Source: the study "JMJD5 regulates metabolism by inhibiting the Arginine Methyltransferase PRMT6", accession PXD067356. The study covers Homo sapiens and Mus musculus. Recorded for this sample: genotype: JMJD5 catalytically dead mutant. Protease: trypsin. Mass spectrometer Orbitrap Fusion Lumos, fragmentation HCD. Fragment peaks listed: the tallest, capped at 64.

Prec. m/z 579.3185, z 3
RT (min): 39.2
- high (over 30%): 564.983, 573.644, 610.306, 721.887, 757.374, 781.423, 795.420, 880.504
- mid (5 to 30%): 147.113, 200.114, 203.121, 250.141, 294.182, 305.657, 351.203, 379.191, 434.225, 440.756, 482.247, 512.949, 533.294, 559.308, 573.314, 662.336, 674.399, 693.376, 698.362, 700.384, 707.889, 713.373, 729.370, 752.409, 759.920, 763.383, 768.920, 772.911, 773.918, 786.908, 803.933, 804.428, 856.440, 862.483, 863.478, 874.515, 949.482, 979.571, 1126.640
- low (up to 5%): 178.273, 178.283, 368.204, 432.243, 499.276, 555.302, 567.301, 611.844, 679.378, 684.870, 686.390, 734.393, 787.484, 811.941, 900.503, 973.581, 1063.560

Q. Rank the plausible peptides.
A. [Carbamyl]-RPANQFVPRLYGFK
Confidence: 85%

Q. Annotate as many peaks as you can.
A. {"147.113": "y1", "200.114": "b1", "294.182": "y2", "305.657": "b5++", "351.203": "y3", "368.204": "b3", "379.191": "b6++", "432.243": "y7-NH3++", "440.756": "y7++", "482.247": "b4", "512.949": "y13+++", "555.302": "b9++", "573.314": "precursor-H2O+++", "573.644": "precursor-NH3+++", "610.306": "b5", "611.844": "b10++", "684.870": "y11++", "693.376": "b11++", "713.373": "b12-NH3++", "721.887": "b12++", "757.374": "b6", "768.920": "y13++", "786.908": "b13-NH3++", "795.420": "b13++", "856.440": "b7", "863.478": "y7-NH3", "880.504": "y7", "979.571": "y8", "1126.640": "y9"}